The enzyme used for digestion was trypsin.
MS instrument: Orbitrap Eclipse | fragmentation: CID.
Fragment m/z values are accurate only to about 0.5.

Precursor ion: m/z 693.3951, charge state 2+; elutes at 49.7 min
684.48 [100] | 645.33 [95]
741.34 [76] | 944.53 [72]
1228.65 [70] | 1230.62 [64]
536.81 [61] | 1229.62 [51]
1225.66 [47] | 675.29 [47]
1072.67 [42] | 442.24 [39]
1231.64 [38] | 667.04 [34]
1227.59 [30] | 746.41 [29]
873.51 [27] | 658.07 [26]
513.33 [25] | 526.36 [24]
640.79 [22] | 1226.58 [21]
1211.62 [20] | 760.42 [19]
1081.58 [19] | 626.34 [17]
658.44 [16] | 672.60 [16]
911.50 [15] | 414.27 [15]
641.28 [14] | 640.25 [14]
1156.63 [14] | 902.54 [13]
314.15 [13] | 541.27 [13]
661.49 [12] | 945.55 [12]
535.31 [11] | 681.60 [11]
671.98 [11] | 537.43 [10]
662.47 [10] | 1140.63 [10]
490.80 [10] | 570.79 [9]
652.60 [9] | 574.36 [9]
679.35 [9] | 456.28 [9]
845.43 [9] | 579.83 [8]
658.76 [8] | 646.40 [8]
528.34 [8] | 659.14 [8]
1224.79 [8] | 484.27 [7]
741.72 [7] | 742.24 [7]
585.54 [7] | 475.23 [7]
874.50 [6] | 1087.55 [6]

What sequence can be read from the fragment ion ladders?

With a charge of 2+, the precursor at m/z 693.3951 amounts to 1384.776 Da as a neutral molecule.

y series, C-terminal end first, starting from the mass of water plus a proton (19.018):
y 475.23: +456.21 = residues left unassigned
y 574.36: +99.13 = V
y 645.33: +70.97 = A
y 760.42: +115.09 = D
y 873.51: +113.09 = L/I
y 944.53: +71.02 = A
Going from the last y ion to the whole peptide (MH+): 441.25 = H with the terminal +304.21

The b series is read from the N-terminus and starts from a proton (1.007):
b1 442.24: +441.23 = H with the terminal +304.21
b2 513.33: +71.09 = A
b3 626.34: +113.01 = L/I
b4 741.34: +115.00 = D
b6 911.50: +170.16 = a gap that may be A + V, or G + L/I (this step gives no order)
b 1140.63: +229.13 = a gap that may be D + N, or Q + T (this step gives no order)
b 1211.62: +70.99 = A
Mass difference, last b ion to MH+ minus H2O: 156.15 = R

What the steps support is [+304.2071]-HALDAV{229.13}AR; they leave the rest open. Mass does not tell L from I, so L stands for either.

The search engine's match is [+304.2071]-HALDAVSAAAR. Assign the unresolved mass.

229.13 = SAA (calculated 229.106)
Peptide mass: 1384.775 Da (calculated).

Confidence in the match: very strong, 99%
Annotation:
| m/z | ion |
|---|---|
| 684.48 | prec-H2O++ |
| 645.33 | y7+ |
| 741.34 | b4+ |
| 944.53 | y10+ |
| 442.24 | b1+ |
| 873.51 | y9+ |
| 513.33 | b2+ |
| 1211.62 | b10+ |
| 760.42 | y8+ |
| 626.34 | b3+ |
| 911.50 | b6+ |
| 414.27 | a1+ |
| 945.55 | y10+ isotope |
| 535.31 | b8++ |
| 1140.63 | b9+ |
| 570.79 | b9++ |
| 574.36 | y6+ |
| 456.28 | b6++ |
| 646.40 | y7+ isotope |
| 475.23 | y5+ |
| 874.50 | y9+ isotope |